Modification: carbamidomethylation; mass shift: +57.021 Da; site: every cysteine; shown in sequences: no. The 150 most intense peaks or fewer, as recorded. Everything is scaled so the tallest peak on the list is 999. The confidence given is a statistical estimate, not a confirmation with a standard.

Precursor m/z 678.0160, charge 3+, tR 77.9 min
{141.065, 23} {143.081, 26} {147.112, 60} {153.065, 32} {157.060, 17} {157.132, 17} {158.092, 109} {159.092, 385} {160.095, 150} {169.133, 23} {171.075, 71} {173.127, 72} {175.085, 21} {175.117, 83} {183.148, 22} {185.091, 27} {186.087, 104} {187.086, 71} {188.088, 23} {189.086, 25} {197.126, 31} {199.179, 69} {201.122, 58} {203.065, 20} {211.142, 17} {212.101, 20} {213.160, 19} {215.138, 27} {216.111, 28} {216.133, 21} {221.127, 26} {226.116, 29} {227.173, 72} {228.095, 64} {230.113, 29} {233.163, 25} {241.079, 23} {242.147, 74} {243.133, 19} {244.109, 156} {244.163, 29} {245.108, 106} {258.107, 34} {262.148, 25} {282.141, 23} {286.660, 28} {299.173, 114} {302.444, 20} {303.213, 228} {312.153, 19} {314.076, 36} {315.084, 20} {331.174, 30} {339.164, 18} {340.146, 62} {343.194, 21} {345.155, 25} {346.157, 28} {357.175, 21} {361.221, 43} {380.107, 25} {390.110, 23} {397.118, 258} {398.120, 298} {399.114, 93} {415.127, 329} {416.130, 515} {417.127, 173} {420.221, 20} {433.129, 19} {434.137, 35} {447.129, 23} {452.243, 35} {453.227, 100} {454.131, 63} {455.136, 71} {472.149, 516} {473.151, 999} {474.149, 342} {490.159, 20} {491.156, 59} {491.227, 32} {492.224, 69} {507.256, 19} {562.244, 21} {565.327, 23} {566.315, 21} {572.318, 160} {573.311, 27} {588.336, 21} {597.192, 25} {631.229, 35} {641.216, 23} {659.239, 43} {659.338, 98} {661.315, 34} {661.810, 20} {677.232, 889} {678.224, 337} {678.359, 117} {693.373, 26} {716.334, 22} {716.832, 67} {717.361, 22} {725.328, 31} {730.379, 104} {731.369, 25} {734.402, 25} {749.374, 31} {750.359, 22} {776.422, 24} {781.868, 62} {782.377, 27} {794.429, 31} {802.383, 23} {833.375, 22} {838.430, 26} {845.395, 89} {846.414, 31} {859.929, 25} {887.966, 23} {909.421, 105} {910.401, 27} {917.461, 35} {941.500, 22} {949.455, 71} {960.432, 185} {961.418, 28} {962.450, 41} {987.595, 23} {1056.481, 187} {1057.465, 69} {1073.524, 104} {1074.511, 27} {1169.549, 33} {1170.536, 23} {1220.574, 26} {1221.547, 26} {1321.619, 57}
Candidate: QEVLLQTFLDDASPGDKR
Conf.: 99%
Molecular formula: C88H142N24O31; Bonds covered: 12 of 17; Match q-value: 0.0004; Protein: Apolipoprotein B-100 (APOB, P04114); Protein positions: 541-558; Organism: Homo sapiens; Neutral mass: 2031.026 Da; Cleavage: one end was not made by the enzyme; Order taken from the database: Q1-E2, L4-Q6, P14-D16
Fragment assignments: 158.092 is y1-NH3, 175.117 is y1, 230.113 is a2, 241.079 is b2-NH3, 258.107 is b2, 286.660 is y5²⁺, 303.213 is y2, 339.164 is b3-H2O, 340.146 is b3-NH3, 343.194 is internal LQT, 357.175 is b3, 452.243 is b4-H2O, 453.227 is b4-NH3, 565.327 is b5-H2O, 566.315 is b5-NH3, 572.318 is y5, 659.338 is y6, 661.315 is y12²⁺, 716.334 is y13-H2O²⁺, 716.832 is y13-NH3²⁺, 730.379 is y7, 794.429 is b7-H2O, 838.430 is y15²⁺, 845.395 is y8, 887.966 is y16²⁺, 941.500 is b8-H2O, 960.432 is y9, 1056.481 is y10-NH3, 1073.524 is y10, 1220.574 is y11, 1321.619 is y12

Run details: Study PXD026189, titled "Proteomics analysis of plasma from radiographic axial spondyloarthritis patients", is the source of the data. Organism: Homo sapiens. Peptides were produced with trypsin as the protease. The instrument in this experiment was Q Exactive HF.